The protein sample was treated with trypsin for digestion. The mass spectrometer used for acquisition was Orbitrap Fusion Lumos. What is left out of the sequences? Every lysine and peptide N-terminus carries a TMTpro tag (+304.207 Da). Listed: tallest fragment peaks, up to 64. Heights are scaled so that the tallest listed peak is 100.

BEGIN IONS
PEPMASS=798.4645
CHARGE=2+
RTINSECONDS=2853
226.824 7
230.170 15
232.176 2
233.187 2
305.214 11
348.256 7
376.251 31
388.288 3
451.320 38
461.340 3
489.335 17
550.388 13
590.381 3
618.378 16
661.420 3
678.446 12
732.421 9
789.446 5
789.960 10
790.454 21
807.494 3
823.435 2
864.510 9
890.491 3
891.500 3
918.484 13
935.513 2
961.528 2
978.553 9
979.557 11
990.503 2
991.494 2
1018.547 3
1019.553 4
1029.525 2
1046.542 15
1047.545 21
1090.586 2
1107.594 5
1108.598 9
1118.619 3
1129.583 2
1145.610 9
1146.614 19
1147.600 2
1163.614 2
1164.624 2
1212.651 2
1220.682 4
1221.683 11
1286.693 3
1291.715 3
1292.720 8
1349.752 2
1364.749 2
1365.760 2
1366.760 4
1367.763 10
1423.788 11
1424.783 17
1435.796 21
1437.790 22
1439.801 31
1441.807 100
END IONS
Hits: {"ALENGEQVK": "99%"}
Modified residues: only the fixed ones
Elemental formula: C57[13C]14H120N14[15N]4O22
Calculated mass: 1594.9176 Da
Precursor mass error: -2.0 ppm
Backbone bonds with an ion: 8 of 8
Residues the ladder does not order: none
Assigned peaks: 305.214: whole tag | 348.256: a1 | 376.251: b1 | 451.320: y1 | 461.340: a2 | 489.335: b2 | 550.388: y2 | 590.381: a3 | 618.378: b3 | 661.420: y3-17 | 678.446: y3 | 732.421: b4 | 789.446: b5 | 789.960: parent-17^2+ | 807.494: y4 | 864.510: y5 | 890.491: a6 | 891.500: a6 M+1 | 918.484: b6 | 961.528: y6-17 | 978.553: y6 | 1018.547: a7 | 1029.525: b7-17 | 1046.542: b7 | 1107.594: y7 | 1145.610: b8 | 1220.682: y8